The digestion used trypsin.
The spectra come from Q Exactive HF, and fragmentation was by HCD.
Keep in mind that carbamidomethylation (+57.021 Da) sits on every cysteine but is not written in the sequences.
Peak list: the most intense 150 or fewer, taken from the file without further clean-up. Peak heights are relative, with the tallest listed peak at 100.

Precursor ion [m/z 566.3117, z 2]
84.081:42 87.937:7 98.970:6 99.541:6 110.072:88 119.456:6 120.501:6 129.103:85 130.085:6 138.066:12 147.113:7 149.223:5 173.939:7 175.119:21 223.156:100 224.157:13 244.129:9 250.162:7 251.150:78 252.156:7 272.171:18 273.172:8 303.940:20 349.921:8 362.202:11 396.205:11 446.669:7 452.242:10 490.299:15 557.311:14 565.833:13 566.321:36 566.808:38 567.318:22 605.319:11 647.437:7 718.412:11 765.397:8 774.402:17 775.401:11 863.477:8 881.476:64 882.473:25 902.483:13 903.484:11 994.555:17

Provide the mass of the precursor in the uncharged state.
By the relation M = (m/z − 1.00728) × 2, M is 1130.609 Da.

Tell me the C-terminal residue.
K = lysine.

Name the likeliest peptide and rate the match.
HIYIDKNTK (confident)

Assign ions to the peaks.
223.156 = a2; 110.072 = imm(H); 129.103 = y1-18; 251.150 = b2; 881.476 = y7; 84.081 = imm(K-17); 882.473 = y7+i; 994.555 = y8; 490.299 = y4; 557.311 = p-18(2+); 224.157 = a2+i; 362.202 = y3; 605.319 = y5; 396.205 = b3-18; 718.412 = y6; 244.129 = internal DK; 863.477 = y7-18; 147.113 = y1; 252.156 = b2+i; 130.085 = y1-17